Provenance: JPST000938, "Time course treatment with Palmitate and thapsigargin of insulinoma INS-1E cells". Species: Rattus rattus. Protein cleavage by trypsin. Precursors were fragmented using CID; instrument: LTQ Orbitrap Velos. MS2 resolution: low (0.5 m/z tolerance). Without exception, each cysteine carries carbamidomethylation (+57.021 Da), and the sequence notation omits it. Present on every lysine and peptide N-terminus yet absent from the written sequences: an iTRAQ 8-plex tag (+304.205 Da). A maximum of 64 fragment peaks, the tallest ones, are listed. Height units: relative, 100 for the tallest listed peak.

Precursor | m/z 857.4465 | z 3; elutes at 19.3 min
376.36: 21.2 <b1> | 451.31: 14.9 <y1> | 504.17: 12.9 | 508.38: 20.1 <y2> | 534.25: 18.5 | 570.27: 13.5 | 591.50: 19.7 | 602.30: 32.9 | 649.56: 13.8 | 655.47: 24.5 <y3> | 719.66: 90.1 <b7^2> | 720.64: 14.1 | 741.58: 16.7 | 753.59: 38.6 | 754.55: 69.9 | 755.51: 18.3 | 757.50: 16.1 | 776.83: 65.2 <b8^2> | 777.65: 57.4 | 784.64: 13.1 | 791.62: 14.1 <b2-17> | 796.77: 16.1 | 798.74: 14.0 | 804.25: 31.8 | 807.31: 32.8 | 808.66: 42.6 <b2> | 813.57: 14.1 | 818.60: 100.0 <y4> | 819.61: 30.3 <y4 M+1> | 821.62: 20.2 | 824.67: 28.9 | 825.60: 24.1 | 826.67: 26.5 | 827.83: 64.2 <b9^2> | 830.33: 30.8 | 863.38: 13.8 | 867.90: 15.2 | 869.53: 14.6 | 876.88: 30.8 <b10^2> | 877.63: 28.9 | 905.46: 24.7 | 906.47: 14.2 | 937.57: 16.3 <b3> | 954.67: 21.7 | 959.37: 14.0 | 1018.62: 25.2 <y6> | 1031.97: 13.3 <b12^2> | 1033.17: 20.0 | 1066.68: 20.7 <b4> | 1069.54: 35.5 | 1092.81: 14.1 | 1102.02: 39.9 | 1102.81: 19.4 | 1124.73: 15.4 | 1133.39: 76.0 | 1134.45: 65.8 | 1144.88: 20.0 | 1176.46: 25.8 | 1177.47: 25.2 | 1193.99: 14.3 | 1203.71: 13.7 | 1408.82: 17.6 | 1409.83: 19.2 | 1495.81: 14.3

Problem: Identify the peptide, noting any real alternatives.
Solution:
1. AKEEQQDDTVYM(ox)GK (confidence 0.90)

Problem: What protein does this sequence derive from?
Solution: Dynactin subunit 1 (Dctn1, P28023, Rattus norvegicus), residues 1236 to 1249; the same sequence is also encoded elsewhere (other genes: 1).

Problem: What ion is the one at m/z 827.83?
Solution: That's b9^2 at m/z 827.83, in other words the first 9 residues (AKEEQQDDT), charge 2+.

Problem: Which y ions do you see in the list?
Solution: y1, y2, y3, y4 and y6.